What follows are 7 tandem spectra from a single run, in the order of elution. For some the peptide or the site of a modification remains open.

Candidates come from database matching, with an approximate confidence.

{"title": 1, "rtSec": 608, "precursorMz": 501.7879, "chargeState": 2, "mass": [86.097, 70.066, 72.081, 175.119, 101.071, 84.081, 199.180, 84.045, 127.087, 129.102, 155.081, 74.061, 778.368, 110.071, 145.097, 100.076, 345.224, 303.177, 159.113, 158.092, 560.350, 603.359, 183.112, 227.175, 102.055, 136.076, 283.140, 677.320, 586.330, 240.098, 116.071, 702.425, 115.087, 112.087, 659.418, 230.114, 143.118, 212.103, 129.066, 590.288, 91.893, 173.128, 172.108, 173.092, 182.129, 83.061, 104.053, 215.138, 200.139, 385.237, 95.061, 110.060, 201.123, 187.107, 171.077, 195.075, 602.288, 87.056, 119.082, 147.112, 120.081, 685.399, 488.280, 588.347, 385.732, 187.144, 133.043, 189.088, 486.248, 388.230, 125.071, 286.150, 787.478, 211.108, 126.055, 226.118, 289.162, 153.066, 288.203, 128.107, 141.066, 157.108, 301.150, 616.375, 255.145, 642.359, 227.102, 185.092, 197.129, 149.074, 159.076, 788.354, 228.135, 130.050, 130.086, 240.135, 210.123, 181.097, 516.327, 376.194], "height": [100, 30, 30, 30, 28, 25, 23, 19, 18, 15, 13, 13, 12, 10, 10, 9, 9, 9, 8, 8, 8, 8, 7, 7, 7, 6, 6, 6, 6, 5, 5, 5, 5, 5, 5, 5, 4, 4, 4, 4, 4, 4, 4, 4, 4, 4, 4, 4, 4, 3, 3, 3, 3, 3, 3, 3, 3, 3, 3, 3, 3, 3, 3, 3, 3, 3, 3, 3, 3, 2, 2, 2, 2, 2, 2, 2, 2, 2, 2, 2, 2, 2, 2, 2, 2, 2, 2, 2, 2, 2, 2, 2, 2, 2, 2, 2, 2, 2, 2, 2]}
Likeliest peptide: ATQVSK(carb)GIR [highly likely, 90%]
Matched intensity: 44%
Backbone bonds with an ion: 7 of 8
Measured neutral mass: 1001.561 Da
Labelled peaks: {"175.119": "y1", "288.203": "y2", "345.224": "y3", "516.327": "y4", "603.359": "y5", "702.425": "y6", "173.092": "b2", "301.150": "b3", "157.108": "y1-H2O", "158.092": "y1-NH3", "586.330": "y5-NH3", "685.399": "y6-NH3", "155.081": "b2-H2O", "283.140": "b3-H2O", "145.097": "a2", "72.081": "immonium V", "74.061": "immonium T", "84.045": "immonium Q-NH3", "86.097": "immonium L/I", "101.071": "immonium Q", "112.087": "immonium R-NH3"}

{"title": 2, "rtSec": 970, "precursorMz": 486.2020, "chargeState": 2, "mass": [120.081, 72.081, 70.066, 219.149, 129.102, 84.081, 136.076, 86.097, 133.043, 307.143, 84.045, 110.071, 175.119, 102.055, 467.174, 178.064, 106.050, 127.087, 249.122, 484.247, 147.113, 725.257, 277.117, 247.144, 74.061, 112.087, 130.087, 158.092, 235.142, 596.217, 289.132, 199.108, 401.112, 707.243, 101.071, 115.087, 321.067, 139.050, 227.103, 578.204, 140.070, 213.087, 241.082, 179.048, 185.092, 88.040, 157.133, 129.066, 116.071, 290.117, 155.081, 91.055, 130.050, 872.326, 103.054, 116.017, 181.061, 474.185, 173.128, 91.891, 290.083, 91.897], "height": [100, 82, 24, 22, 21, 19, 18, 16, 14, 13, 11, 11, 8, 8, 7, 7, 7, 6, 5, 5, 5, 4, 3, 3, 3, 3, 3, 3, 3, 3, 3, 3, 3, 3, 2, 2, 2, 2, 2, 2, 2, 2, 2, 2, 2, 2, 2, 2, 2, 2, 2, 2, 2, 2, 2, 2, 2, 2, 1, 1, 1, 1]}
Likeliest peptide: VFEEC(cam)C(cam)K [highly likely, 95%]
Matched intensity: 68%
Backbone bonds with an ion: 6 of 6
Measured neutral mass: 970.389 Da
Labelled peaks: {"147.113": "y1", "307.143": "y2", "467.174": "y3", "596.217": "y4", "725.257": "y5", "872.326": "y6", "247.144": "b2", "129.102": "y1-H2O", "130.087": "y1-NH3", "289.132": "y2-H2O", "290.117": "y2-NH3", "578.204": "y4-H2O", "707.243": "y5-H2O", "219.149": "a2", "249.122": "int. FE-CO", "277.117": "int. FE", "290.083": "int. EC(cam)", "321.067": "int. C(cam)C(cam)", "72.081": "immonium V", "84.045": "immonium E-H2O", "84.081": "immonium K-NH3", "102.055": "immonium E", "120.081": "immonium F", "133.043": "immonium C(cam)"}

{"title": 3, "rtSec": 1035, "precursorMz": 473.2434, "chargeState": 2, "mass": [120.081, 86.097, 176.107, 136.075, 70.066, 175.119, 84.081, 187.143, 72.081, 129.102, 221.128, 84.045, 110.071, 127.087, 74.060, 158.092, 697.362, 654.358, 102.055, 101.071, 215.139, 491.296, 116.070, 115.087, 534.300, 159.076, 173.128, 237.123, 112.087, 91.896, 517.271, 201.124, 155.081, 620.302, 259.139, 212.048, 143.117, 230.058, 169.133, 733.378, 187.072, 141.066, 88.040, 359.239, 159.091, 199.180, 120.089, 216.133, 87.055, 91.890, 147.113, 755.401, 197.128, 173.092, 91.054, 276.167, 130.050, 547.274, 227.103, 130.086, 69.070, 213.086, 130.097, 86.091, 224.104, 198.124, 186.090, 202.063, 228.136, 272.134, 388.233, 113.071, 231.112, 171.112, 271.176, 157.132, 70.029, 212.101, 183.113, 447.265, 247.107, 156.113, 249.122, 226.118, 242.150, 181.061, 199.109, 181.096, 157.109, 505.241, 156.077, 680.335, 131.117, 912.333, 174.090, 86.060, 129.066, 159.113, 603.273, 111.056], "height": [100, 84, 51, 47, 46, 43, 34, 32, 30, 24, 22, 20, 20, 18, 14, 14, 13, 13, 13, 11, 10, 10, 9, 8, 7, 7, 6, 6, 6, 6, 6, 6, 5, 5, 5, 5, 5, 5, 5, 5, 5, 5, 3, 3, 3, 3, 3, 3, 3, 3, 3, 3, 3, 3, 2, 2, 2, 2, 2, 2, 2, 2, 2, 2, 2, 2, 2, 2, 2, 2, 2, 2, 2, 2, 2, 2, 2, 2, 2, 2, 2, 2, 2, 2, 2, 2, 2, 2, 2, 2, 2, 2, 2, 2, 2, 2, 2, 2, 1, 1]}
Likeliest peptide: FTYSK(carb)TR [more likely than not, 75%]; else none of these [less likely, 25%]
Measured neutral mass: 944.472 Da
Labelled peaks: {"175.119": "y1", "276.167": "y2", "447.265": "y3", "534.300": "y4", "697.362": "y5", "249.122": "b2", "157.109": "y1-H2O", "158.092": "y1-NH3", "259.139": "y2-NH3", "517.271": "y4-NH3", "680.335": "y5-NH3", "231.112": "b2-H2O", "221.128": "a2", "74.060": "immonium T", "112.087": "immonium R-NH3", "120.081": "immonium F", "136.075": "immonium Y"}

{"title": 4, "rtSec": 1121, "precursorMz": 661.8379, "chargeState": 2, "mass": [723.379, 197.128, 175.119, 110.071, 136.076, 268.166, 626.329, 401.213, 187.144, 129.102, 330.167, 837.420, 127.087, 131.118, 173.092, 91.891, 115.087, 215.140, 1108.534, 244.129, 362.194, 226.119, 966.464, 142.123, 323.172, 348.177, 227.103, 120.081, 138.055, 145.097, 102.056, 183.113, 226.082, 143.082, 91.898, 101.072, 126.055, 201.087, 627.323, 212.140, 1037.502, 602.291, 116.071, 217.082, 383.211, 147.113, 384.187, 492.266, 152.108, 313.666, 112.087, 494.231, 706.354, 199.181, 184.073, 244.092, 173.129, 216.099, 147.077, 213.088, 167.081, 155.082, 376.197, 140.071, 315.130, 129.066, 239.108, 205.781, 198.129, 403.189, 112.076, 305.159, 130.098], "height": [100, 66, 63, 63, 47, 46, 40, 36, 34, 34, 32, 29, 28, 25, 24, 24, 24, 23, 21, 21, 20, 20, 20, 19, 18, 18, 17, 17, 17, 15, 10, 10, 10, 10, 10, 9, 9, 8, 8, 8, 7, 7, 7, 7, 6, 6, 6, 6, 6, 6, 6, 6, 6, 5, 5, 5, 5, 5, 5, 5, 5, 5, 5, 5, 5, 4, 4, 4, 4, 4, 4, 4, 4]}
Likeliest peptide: LTAAENPPQPQ(deam)R [highly likely, 95%]
Matched intensity: 59%
Backbone bonds with an ion: 8 of 11
Measured neutral mass: 1321.661 Da
Labelled peaks: {"175.119": "y1", "401.213": "y3", "626.329": "y5", "723.379": "y6", "362.194": "y6^2", "837.420": "y7", "966.464": "y8", "1037.502": "y9", "1108.534": "y10", "215.140": "b2", "384.187": "y3-NH3", "706.354": "y6-NH3", "197.128": "b2-H2O", "268.166": "b3-H2O", "187.144": "a2", "115.087": "int. AA-CO", "143.082": "int. AA", "145.097": "int. TA-CO", "155.082": "int. TA-H2O", "173.092": "int. TA", "201.087": "int. AE", "216.099": "int. EN-CO", "226.082": "int. EN-H2O", "226.119": "int. PQ", "227.103": "int. PQ(deam)", "244.092": "int. EN", "244.129": "int. TAA", "315.130": "int. AEN", "323.172": "int. PPQ", "101.072": "immonium Q", "102.056": "immonium E", "112.087": "immonium R-NH3"}

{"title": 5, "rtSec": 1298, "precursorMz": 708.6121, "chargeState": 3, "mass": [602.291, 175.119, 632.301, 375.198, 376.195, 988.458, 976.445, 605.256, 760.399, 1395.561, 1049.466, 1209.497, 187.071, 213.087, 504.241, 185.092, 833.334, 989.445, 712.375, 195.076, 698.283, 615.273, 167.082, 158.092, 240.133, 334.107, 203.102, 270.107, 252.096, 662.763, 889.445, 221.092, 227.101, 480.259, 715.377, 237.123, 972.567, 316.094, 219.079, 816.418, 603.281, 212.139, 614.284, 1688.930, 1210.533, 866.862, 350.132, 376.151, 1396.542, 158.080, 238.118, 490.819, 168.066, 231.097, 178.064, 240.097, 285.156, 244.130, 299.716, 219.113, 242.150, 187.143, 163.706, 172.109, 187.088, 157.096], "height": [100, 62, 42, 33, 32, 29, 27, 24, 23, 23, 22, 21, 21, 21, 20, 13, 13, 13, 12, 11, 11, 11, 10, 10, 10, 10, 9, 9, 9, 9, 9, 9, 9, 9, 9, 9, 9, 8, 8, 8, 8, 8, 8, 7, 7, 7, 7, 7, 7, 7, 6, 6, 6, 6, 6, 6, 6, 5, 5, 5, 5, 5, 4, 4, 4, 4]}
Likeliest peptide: ETYGEM(ox)ADC(cam)C(cam)EKQEAER selected as M+2 [almost certain, 99%]
Matched intensity: 48%
Backbone bonds with an ion: 11 of 16
Measured neutral mass: 2122.814 Da (M+2 peak)
Labelled peaks: {"175.119": "y1", "375.198": "y3", "504.241": "y4", "632.301": "y5", "760.399": "y6", "889.445": "y7", "1049.466": "y8", "1209.497": "y9", "605.256": "y9^2", "662.763": "y10^2", "1395.561": "y11", "698.283": "y11^2", "231.097": "b2", "158.092": "y1-NH3", "614.284": "y5-H2O", "615.273": "y5-NH3", "213.087": "b2-H2O", "376.151": "b3-H2O", "203.102": "a2", "187.071": "int. GE", "219.079": "int. M(ox)A", "221.092": "int. YG", "316.094": "int. GEM(ox)-H2O", "334.107": "int. GEM(ox)", "350.132": "int. YGE"}

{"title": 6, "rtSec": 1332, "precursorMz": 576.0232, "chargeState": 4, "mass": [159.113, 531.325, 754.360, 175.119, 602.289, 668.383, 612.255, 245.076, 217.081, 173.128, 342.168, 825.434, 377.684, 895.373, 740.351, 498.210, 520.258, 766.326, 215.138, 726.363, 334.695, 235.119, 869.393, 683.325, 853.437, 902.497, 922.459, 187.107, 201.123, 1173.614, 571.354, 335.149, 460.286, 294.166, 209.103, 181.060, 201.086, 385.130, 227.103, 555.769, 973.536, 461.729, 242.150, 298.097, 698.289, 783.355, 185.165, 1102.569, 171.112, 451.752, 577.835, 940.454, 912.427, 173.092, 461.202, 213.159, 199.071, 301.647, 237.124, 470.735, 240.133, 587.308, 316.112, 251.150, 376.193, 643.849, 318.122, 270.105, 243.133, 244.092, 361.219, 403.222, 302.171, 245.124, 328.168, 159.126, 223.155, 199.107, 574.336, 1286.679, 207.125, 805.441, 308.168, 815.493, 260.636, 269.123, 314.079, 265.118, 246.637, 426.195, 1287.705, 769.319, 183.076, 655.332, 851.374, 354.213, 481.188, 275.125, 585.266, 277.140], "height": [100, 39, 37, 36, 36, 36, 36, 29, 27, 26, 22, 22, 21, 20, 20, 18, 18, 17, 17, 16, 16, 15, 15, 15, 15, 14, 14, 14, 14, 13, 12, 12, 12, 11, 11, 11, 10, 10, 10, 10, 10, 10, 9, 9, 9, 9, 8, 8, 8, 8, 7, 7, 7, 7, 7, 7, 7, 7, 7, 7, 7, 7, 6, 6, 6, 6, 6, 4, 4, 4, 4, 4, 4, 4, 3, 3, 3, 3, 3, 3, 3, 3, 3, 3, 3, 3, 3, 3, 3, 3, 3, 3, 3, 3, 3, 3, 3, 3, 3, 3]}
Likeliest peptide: SVDEAESC(cam)HLAQ(deam)APHHAVVSR [almost certain, 99%]
Matched intensity: 32%
Backbone bonds with an ion: 12 of 20
Measured neutral mass: 2300.064 Da
Labelled peaks: {"175.119": "y1", "361.219": "y3", "460.286": "y4", "531.325": "y5", "668.383": "y6", "334.695": "y6^2", "805.441": "y7", "403.222": "y7^2", "902.497": "y8", "451.752": "y8^2", "973.536": "y9", "1102.569": "y10", "1173.614": "y11", "587.308": "y11^2", "1286.679": "y12", "643.849": "y12^2", "187.107": "b2", "245.124": "y2-NH3", "159.113": "a2", "316.112": "int. DEA", "385.130": "int. SC(cam)H", "498.210": "int. SC(cam)HL"}

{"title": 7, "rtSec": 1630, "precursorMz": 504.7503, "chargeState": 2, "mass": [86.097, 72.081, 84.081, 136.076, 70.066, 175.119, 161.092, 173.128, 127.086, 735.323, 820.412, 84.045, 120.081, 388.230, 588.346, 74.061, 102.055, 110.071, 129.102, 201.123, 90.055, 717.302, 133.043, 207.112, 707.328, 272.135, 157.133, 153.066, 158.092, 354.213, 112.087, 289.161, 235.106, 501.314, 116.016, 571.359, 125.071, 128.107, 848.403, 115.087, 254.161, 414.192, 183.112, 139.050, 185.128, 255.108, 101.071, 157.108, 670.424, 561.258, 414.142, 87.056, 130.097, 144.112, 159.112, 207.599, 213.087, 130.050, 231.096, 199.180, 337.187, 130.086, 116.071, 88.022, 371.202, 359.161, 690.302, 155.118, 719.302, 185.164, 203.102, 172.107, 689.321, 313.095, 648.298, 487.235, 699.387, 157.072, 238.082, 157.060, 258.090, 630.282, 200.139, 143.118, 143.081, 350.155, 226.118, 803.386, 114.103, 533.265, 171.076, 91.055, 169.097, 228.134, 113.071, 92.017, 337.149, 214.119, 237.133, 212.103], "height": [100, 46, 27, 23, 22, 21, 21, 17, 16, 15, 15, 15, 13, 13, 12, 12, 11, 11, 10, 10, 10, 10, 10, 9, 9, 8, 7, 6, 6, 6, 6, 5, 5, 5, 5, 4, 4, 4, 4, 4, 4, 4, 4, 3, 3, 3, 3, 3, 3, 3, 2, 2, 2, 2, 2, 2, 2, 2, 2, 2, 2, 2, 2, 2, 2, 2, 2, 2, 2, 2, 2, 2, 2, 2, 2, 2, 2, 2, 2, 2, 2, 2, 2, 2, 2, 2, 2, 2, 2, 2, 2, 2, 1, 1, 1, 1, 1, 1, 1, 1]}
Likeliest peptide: RPC(cam)FSSLAA [highly likely, 90%]
Matched intensity: 36%
Backbone bonds with an ion: 7 of 8
Measured neutral mass: 1007.486 Da
Labelled peaks: {"90.055": "y1", "161.092": "y2", "254.161": "b2", "414.192": "b3", "561.258": "b4", "648.298": "b5", "735.323": "b6", "848.403": "b7", "143.081": "y2-H2O", "237.133": "b2-NH3", "630.282": "b5-H2O", "359.161": "b6-H2O^2", "533.265": "a4", "707.328": "a6", "820.412": "a7", "70.066": "immonium P", "86.097": "immonium L/I", "112.087": "immonium R-NH3", "120.081": "immonium F", "133.043": "immonium C(cam)"}

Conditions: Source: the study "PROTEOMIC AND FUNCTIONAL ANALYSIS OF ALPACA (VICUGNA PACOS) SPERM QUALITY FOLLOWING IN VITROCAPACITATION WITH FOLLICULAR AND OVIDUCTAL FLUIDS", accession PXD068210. Species sampled: Vicugna pacos. Conditions of this sample: material: follicular fluid; time: preovulatory (7-9 mm follicles). Digestion enzyme: trypsin. Acquisition details: instrument Q Exactive, fragmentation HCD.